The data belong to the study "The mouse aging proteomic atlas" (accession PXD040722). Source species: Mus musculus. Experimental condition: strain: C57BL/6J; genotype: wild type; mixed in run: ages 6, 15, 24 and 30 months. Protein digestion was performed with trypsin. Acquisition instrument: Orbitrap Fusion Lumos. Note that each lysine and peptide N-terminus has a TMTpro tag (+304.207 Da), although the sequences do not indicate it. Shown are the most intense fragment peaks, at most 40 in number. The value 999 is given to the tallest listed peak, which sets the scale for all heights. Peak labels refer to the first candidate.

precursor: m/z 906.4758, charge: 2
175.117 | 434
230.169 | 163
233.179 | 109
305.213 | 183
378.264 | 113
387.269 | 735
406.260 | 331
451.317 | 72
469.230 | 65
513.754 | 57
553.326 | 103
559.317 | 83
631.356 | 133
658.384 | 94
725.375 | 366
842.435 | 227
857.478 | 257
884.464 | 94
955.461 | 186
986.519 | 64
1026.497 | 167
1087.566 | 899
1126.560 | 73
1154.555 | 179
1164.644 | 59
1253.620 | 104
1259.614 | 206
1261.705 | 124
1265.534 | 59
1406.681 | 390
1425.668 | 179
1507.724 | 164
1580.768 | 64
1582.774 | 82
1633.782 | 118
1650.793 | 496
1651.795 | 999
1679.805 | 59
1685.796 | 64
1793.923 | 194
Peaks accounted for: 175.117 (y1 +R), 387.269 (y3 +VL), 559.317 (y5 +GD), 658.384 (y6 +V), 857.478 (y8 +AQ), 986.519 (y9 +E), 1087.566 (y10 +T), 1259.614 (y12 +GD), 1406.681 (y13 +F), 406.260 (b1 +T), 553.326 (b2 +F), 725.375 (b4 +GD), 955.461 (b6 +TE), 1026.497 (b7 +A), 1154.555 (b8 +Q), 1253.620 (b9 +V), 1425.668 (b11 +GD), 1507.724 (b12-NH3), 378.264 (a1), 1126.560 (a8), 305.213 (tag ion)
Rank 1: TFGDTEAQVGDVLR
ID confidence: 99%
Modifications: only the fixed ones | Molecular formula: C72[13C]7H127N19[15N]2O27 | Explained intensity: 62% | Bond coverage: 10 of 13 | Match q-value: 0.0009 | Precursor neutral mass: 1810.937 Da